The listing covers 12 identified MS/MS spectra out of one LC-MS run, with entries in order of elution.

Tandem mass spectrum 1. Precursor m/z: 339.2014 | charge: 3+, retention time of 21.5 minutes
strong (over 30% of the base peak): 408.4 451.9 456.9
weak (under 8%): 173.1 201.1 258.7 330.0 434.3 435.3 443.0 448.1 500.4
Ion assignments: 258.7 = y(4)^2+, 408.4 = y(7)^2+ +GIE, 451.9 = y(8)^2+ +S, 201.1 = b(2) +LS, 500.4 = b(5) +GIE, 435.3 = b(8)^2+ +VNR
Suggested sequence: LSGIEVNRK (prob. 99%)
PTMs: none | Precursor neutral mass: 1014.582 Da

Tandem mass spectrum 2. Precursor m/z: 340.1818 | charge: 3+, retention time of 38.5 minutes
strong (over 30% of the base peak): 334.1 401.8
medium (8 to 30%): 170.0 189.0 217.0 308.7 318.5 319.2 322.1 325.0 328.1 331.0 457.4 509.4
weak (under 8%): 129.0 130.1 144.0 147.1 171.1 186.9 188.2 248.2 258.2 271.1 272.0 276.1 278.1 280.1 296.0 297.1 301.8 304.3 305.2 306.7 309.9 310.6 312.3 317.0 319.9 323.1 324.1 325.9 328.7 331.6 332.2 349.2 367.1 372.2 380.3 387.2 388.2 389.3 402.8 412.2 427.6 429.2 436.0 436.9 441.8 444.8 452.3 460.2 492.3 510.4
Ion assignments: 147.1 = y(1) +K, 276.1 = y(2) +E, 460.2 = y(4) +AL, 308.7 = y(5)^2+ +R, 401.8 = y(6)^2+ +W, 217.0 = b(2) +DT, 189.0 = a(2), 334.1 = precursor-H2O^3+
Suggested sequence: DTWRALEK (prob. 99%)
PTMs: none | Precursor neutral mass: 1017.524 Da

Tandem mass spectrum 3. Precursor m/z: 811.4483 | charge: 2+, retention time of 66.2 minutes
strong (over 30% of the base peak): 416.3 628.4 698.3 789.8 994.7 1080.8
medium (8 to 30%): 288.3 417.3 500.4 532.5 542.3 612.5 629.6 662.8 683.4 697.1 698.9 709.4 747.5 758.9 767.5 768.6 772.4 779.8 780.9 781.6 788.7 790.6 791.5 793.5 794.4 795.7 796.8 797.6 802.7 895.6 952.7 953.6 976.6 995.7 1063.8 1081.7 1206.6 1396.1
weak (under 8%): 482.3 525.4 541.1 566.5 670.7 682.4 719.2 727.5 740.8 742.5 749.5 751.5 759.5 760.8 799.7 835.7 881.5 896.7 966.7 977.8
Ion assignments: 416.3 = y(3) +IRK, 628.4 = y(5) +PD, 895.6 = y(8) +PGI, 952.7 = y(9) +G, 1080.8 = y(10) +Q, 541.1 = y(10)^2+, 698.3 = y(13)^2+ +AED, 542.3 = b(5), 727.5 = b(7) +QG, 881.5 = b(9) +PG, 994.7 = b(10) +I, 1206.6 = b(12) +PD, 781.6 = y(7)-NH3, 525.4 = b(5)-NH3, 709.4 = b(7)-H2O, 976.6 = b(10)-H2O, 802.7 = precursor-H2O^2+, 417.3 = y(3) 13C, 629.6 = y(5) 13C, 896.7 = y(8) 13C, 953.6 = y(9) 13C, 977.8 = b(10)-H2O 13C, 995.7 = b(10) 13C, 1081.7 = y(10) 13C
Suggested sequence: IIAEDQGPGIPDIRK (prob. 99%)
PTMs: none | Precursor neutral mass: 1620.882 Da

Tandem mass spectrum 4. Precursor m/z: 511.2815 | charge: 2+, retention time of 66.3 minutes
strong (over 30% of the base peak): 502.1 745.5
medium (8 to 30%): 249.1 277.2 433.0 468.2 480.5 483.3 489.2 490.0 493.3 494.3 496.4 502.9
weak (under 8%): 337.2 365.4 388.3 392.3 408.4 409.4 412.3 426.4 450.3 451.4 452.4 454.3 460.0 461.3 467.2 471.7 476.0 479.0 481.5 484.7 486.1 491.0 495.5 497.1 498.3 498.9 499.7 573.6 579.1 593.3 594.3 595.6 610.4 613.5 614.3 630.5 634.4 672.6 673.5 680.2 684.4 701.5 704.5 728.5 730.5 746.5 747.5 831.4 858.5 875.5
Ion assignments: 388.3 = y(3) +IQK, 630.5 = y(5) +EL, 745.5 = y(6) +D, 277.2 = b(2) +YI, 392.3 = b(3) +D, 634.4 = b(5) +EL, 747.5 = b(6) +I, 875.5 = b(7) +Q, 728.5 = y(6)-NH3, 249.1 = a(2), 502.1 = precursor-H2O^2+, 746.5 = y(6) 13C
Suggested sequence: YIDELIQK (prob. 99%)
PTMs: none | Precursor neutral mass: 1020.548 Da

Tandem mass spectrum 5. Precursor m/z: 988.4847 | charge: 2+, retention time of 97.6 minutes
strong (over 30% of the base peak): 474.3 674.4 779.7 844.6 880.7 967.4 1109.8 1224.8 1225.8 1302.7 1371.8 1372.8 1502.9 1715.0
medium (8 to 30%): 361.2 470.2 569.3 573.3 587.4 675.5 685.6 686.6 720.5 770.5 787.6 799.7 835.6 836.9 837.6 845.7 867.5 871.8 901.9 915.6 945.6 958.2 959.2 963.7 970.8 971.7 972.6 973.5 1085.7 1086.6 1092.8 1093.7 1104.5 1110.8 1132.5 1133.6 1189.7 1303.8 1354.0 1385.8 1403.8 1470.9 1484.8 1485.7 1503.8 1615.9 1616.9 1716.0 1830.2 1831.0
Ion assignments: 361.2 = y(3) +VDK, 474.3 = y(4) +L, 674.4 = y(6) +TV, 787.6 = y(7) +I, 844.6 = y(8) +G, 1109.8 = y(10) +QH, 1224.8 = y(11) +D, 1371.8 = y(12) +F, 686.6 = y(12)^2+, 1470.9 = y(13) +V, 779.7 = y(14)^2+ +S, 880.7 = y(16)^2+ +SD, 867.5 = b(8), 1132.5 = b(10) +QH, 1189.7 = b(11) +G, 1302.7 = b(12) +I, 1403.8 = b(13) +T, 1502.9 = b(14) +V, 1615.9 = b(15) +L, 1715.0 = b(16) +V, 915.6 = b(17)^2+ +D, 963.7 = y(9)-H2O, 1092.8 = y(10)-NH3, 1385.8 = b(13)-H2O, 1484.8 = b(14)-H2O, 770.5 = y(7)-NH3 or y(14)-H2O^2+, 675.5 = y(6) 13C, 845.7 = y(8) 13C, 1093.7 = y(10)-NH3 13C, 1110.8 = y(10) 13C, 1133.6 = b(10) 13C, 1225.8 = y(11) 13C, 1303.8 = b(12) 13C, 1372.8 = y(12) 13C, 1503.8 = b(14) 13C, 1616.9 = b(15) 13C, 1716.0 = b(16) 13C
Suggested sequence: SESDSVFDQHGITVLVDK (prob. 99%)
PTMs: none | Precursor neutral mass: 1974.955 Da

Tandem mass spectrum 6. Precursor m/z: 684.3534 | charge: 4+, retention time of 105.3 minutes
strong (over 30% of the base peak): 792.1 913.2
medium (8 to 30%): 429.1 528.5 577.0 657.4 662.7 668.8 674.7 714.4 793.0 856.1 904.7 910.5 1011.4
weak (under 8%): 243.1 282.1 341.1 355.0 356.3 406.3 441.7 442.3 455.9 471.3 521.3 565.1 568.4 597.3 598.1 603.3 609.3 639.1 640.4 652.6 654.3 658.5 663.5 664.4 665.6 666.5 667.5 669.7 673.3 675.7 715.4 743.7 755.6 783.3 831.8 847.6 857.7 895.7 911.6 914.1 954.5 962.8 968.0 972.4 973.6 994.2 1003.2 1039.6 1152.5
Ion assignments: 792.1 = y(13)^2+, 528.5 = y(13)^3+, 856.1 = y(14)^2+ +Q, 913.2 = y(15)^2+ +N, 1011.4 = y(17)^2+ +PV, 674.7 = y(17)^3+, 1039.6 = y(18)^2+ +G, 243.1 = b(2) +NK, 356.3 = b(3) +I, 471.3 = b(4) +D, 657.4 = b(5) +W, 714.4 = b(6) +G, 910.5 = b(8) +PV, 1152.5 = b(10) +NQ, 577.0 = b(10)^2+, 668.8 = y(17)-H2O^3+ or y(17)-NH3^3+, 658.5 = b(5) 13C, 715.4 = b(6) 13C, 911.6 = b(8) 13C
Suggested sequence: NKIDWGPVNQPISEEAFERLYTK (prob. 99%)
PTMs: none | Precursor neutral mass: 2733.384 Da

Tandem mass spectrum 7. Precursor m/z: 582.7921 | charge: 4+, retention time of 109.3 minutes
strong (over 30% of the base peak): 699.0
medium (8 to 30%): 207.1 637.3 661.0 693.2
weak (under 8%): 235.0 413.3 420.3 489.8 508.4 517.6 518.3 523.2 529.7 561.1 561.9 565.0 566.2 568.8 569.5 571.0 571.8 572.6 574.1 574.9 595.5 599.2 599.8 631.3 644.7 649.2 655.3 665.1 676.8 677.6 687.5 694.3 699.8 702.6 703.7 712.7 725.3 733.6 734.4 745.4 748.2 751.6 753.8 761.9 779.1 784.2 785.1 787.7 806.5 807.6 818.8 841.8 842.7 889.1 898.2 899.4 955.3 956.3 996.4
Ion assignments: 693.2 = y(5), 806.5 = y(6) +I, 676.8 = y(10)^2+, 733.6 = y(11)^2+ +L, 898.2 = y(14)^2+ +LDT, 637.3 = y(15)^3+ +N, 661.0 = y(16)^3+ +A, 699.0 = y(17)^3+ +N, 235.0 = b(2) +SF, 207.1 = a(2), 694.3 = y(5) 13C, 807.6 = y(6) 13C
Suggested sequence: SFNANLDTLYRQVIMDHYK (prob. 99%)
PTMs: none | Precursor neutral mass: 2327.139 Da

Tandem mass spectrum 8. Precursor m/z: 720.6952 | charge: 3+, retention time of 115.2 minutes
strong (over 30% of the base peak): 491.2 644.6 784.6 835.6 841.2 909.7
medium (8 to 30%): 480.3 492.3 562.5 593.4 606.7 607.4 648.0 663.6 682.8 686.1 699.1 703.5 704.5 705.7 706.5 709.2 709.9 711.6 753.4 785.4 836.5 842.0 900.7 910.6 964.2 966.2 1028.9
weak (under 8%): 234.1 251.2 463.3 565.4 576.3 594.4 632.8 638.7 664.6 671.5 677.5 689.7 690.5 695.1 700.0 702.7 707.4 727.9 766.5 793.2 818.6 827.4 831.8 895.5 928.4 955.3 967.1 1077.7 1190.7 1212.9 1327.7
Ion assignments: 234.1 = y(2) +SK, 491.2 = y(4) +WA, 753.4 = y(6) +FD, 562.5 = y(9)^2+ +RTL, 663.6 = y(11)^2+ +SD, 727.9 = y(12)^2+ +E, 784.6 = y(13)^2+ +L, 841.2 = y(14)^2+ +L, 909.7 = y(15)^2+ +H, 966.2 = y(16)^2+ +L, 644.6 = y(16)^3+, 682.8 = y(17)^3+ +D, 480.3 = b(4), 593.4 = b(5) +L, 706.5 = b(6) +L, 648.0 = b(11)^2+, 928.4 = b(15)^2+, 964.2 = b(16)^2+ +A, 900.7 = y(15)-H2O^2+, 463.3 = b(4)-NH3, 576.3 = b(5)-NH3, 565.4 = a(5), 835.6 = b(14)^2+ or b(7), 492.3 = y(4) 13C, 594.4 = b(5) 13C, 707.4 = b(6) 13C
Suggested sequence: NDLHLLESDRTLFDWASK (prob. 99%)
PTMs: none | Precursor neutral mass: 2159.064 Da

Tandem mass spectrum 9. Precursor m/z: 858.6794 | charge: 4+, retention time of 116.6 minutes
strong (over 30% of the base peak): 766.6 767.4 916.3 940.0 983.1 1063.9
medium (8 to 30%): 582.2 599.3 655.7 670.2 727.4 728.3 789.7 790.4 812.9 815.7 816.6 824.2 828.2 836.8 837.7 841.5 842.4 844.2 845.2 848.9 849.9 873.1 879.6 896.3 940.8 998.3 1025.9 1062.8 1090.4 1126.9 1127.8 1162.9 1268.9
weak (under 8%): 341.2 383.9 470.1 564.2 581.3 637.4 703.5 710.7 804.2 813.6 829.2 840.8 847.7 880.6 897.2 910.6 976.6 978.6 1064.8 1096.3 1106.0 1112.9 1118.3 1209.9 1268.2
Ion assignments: 766.6 = y(7), 383.9 = y(7)^2+, 879.6 = y(8) +L, 978.6 = y(9) +V, 1162.9 = y(11) +PS, 582.2 = y(11)^2+, 710.7 = y(13)^2+ +EQ, 655.7 = y(18)^3+, 789.7 = y(21)^3+ +WSE, 844.2 = y(22)^3+ +Y, 873.1 = y(23)^3+ +S, 1025.9 = y(27)^3+, 1063.9 = y(28)^3+ +N, 816.6 = b(7), 341.2 = b(3)-NH3, 599.3 = b(5)-NH3, 998.3 = b(17)-H2O^2+, 1062.8 = b(18)-H2O^2+, 1268.2 = b(22)-H2O^2+, 812.9 = y(15)^2+ or b(13)^2+, 880.6 = y(8) 13C
Suggested sequence: QDNEEAESYWSERLAGFEQPSVLPGRLPVK (prob. 99%)
PTMs: none | Precursor neutral mass: 3430.688 Da

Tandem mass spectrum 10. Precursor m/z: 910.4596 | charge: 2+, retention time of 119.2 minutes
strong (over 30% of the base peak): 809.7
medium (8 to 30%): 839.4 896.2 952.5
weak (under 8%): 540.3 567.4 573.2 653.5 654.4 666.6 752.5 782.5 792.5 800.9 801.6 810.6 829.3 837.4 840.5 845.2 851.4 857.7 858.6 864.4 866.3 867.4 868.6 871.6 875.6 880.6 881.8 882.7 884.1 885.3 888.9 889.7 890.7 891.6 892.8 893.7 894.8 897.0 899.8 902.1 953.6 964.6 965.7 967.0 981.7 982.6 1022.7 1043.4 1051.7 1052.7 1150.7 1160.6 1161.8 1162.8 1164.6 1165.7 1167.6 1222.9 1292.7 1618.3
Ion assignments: 540.3 = y(4), 653.5 = y(5) +L, 839.4 = y(6) +W, 952.5 = y(7) +I, 1051.7 = y(8) +V, 1164.6 = y(9) +L, 1292.7 = y(10) +Q, 809.7 = y(13)^2+ +PNN, 845.2 = y(14)^2+ +A, 868.6 = b(8), 981.7 = b(9) +I, 654.4 = y(5) 13C, 982.6 = b(9) 13C, 1052.7 = y(8) 13C
Suggested sequence: MAPNNQLVIWLDYDK (prob. 99%)
PTMs: none | Precursor neutral mass: 1818.905 Da

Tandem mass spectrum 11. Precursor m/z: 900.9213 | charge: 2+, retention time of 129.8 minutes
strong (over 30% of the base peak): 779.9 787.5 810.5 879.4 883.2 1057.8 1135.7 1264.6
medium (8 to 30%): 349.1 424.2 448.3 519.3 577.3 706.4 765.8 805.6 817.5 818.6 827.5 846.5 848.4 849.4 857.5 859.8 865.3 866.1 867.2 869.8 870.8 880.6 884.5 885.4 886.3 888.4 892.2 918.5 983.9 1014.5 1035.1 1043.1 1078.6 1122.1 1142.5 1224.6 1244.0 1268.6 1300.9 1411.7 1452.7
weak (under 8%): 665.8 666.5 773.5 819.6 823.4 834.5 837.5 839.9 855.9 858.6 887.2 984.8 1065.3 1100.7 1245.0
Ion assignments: 349.1 = y(3) +MAK, 448.3 = y(4) +V, 577.3 = y(5) +E, 787.5 = y(7) +PI, 918.5 = y(8) +M, 1078.6 = y(9) +C[Carbamidomethyl], 1135.7 = y(10) +G, 1264.6 = y(11) +E, 1411.7 = y(12) +F, 706.4 = y(12)^2+, 779.9 = y(13)^2+ +F, 666.5 = b(5), 1014.5 = b(8) +GC[Carbamidomethyl]M, 1224.6 = b(10) +PI, 1452.7 = b(12) +EV, 519.3 = b(4)-H2O, 892.2 = precursor-H2O^2+
Suggested sequence: EIFFEGC[Carbamidomethyl]MPIEVMAK (prob. 99%)
PTMs: carbamidomethylation on C7 | Precursor neutral mass: 1799.828 Da

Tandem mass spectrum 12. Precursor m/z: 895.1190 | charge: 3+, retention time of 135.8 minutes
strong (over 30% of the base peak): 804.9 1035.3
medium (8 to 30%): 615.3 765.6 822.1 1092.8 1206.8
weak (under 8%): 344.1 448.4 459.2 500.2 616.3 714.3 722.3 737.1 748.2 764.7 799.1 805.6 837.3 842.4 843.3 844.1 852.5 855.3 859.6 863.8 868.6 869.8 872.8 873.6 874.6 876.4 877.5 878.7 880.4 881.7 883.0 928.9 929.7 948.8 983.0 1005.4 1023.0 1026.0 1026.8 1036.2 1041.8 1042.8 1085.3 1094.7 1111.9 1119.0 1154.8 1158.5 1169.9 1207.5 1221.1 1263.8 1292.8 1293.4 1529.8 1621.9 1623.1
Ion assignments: 448.4 = y(4), 737.1 = y(13)^2+, 765.6 = y(14)^2+ +G, 822.1 = y(15)^2+ +I, 878.7 = y(16)^2+ +I, 928.9 = y(17)^2+ +T, 1092.8 = y(20)^2+ +DPD, 1158.5 = y(21)^2+ +M, 1206.8 = y(22)^2+ +P, 804.9 = y(22)^3+, 843.3 = y(23)^3+ +D, 500.2 = b(5), 615.3 = b(6) +D, 1026.0 = y(19)-H2O^2+, 1035.3 = y(19)^2+ or y(9), 616.3 = b(6) 13C
Suggested sequence: VGDPMDPDTIIGPLINSRQTDGLMK (prob. 99%)
PTMs: none | Precursor neutral mass: 2682.335 Da

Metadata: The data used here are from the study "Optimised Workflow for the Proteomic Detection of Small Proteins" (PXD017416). The sample was prepared from Bacillus subtilis subsp. subtilis str. 168. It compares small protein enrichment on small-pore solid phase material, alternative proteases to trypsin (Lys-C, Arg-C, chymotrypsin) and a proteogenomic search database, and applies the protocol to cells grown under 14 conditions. Sample conditions: strain: 168 trp+; material: cells; extract: Lys-C digest; method: LTQ Orbitrap Elite, CID. Protease for the digest: trypsin. The fragmentation method was CID. The fragment scans are low resolution (about ±0.5 m/z).